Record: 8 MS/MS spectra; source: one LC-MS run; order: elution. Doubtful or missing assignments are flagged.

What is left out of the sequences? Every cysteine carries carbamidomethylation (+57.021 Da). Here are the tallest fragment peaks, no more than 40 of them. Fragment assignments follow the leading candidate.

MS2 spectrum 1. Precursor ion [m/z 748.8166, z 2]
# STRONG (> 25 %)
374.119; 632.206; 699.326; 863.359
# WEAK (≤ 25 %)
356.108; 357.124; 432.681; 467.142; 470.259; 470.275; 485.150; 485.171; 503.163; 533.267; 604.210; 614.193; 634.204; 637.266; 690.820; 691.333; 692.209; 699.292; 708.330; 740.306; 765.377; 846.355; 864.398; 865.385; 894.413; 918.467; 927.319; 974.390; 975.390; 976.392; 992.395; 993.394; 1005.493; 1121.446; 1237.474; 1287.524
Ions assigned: no ion series assigned
Peptide candidates: no peptide assigned

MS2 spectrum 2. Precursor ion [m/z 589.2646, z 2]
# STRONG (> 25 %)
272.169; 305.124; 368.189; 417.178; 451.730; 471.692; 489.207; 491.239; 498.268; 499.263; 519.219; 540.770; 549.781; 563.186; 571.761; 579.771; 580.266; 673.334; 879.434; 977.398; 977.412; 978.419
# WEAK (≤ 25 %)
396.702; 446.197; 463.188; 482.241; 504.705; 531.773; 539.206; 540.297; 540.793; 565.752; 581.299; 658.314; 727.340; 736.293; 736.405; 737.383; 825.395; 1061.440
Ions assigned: 736.293 -> y6 | 658.314 -> b6 | 580.266 -> p-H2O(2+)
Peptide candidates:
1. KPESTDDEEK - 50%

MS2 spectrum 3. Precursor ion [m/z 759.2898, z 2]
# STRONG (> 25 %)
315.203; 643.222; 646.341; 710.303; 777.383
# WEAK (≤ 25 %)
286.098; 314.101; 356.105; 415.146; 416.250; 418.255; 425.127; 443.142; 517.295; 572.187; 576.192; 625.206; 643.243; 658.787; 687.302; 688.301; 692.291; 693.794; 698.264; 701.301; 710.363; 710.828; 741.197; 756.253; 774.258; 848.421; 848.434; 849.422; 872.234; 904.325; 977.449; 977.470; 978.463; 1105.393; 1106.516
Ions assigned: 646.341 -> y6 | 977.449 -> y9 +TDD | 872.234 -> b7 | 314.101 -> b3-H3PO4 | 443.142 -> b4-H3PO4 | 710.303 -> p-H3PO4(2+)
Peptide candidates:
1. S(ph)DEETDDGVDDLK - 45%

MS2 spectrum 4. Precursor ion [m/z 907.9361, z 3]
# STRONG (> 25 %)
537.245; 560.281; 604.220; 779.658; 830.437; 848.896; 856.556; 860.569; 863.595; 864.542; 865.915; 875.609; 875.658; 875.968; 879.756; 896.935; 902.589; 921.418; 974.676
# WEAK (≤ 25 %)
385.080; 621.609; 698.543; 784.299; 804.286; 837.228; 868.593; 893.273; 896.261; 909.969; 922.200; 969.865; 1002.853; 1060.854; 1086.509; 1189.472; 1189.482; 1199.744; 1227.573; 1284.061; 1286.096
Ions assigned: no ion series assigned
Peptide candidates: no reliable match

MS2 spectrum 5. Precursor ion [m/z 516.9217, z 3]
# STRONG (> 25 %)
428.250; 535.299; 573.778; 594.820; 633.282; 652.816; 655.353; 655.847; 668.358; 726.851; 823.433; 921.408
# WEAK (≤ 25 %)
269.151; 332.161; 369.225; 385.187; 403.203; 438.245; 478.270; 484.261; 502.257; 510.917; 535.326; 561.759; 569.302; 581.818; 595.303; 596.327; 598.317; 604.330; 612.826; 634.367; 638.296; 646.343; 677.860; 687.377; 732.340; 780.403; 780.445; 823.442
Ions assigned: 646.343 -> y6 | 573.778 -> b11(2+) | 510.917 -> p-H2O(3+)
Peptide candidates:
1. DADSINSSIDKQGAK - 55%

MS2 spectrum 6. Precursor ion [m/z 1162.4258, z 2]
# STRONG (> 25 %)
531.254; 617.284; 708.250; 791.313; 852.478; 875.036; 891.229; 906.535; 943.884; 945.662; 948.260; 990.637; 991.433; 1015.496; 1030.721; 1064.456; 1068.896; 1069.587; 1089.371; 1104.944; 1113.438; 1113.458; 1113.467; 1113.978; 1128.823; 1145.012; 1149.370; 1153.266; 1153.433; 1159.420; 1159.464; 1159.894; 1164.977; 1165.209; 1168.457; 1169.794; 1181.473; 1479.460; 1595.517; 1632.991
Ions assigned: no ion series assigned
Peptide candidates: unassigned

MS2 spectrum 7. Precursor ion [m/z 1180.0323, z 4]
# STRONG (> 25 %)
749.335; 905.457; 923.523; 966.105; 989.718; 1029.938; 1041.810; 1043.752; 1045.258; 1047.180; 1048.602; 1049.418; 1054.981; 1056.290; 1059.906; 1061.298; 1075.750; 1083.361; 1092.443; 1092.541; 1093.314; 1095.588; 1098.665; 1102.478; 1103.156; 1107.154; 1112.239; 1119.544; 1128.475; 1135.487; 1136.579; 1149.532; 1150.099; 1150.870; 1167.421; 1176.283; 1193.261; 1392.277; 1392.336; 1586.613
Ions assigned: no ion series assigned
Peptide candidates: none found

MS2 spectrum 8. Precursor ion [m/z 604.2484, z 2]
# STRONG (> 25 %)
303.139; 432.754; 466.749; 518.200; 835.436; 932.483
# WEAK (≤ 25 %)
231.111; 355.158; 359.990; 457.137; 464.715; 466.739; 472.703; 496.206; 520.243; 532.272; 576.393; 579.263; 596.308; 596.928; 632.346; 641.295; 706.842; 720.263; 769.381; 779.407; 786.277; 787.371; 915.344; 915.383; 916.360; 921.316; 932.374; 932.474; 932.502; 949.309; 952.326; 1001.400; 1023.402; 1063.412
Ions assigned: no ion series assigned
Peptide candidates: unknown

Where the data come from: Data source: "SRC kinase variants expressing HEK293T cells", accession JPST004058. The sample is from Homo sapiens. Conditions of this sample: strain: HEK293T; material: cell lysate; extract: TiO2 phosphopeptide enrichment. The protease used was trypsin.